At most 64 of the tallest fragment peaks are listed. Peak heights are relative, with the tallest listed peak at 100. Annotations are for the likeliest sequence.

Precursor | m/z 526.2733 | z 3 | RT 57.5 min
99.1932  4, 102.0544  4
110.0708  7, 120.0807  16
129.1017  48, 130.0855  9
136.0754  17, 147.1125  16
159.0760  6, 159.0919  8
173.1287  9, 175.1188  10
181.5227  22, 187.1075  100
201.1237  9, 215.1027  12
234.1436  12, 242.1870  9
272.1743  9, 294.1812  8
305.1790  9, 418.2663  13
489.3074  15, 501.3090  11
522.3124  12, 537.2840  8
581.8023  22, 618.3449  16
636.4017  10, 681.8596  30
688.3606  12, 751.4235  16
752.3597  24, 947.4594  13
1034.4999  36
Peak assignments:
- y1, 147.1125
- y2, 234.1436
- y3, 305.1790
- y4, 418.2663
- y5, 489.3074
- y6, 618.3449
- y9, 947.4594
- y10, 1034.4999
- y11++, 581.8023
- y13++, 681.8596
- b2, 215.1027
- y1-H2O, 129.1017
- y1-NH3, 130.0855
- y4-NH3++, 201.1237
- a2, 187.1075
- int AS, 159.0760
- int LK, 242.1870
- Imm-E, 102.0544
Rank 1: DVSLKSEAEEAIASK - 0.99
Mods: none; Theoretical neutral mass: 1575.7992 Da; Precursor error: -0.7 ppm; Matched intensity: 65%; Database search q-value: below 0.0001; Neutral mass: 1575.798 Da; Order taken from the database: D1-V2, S3-L4, E7-E9

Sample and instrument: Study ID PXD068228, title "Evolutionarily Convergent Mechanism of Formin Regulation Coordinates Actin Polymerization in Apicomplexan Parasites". Sample origin: Toxoplasma gondii ME49. Sample details: strain: ME49; extract: in-gel tryptic digest. The peptides result from digestion with trypsin. The instrument in this experiment was Orbitrap Eclipse.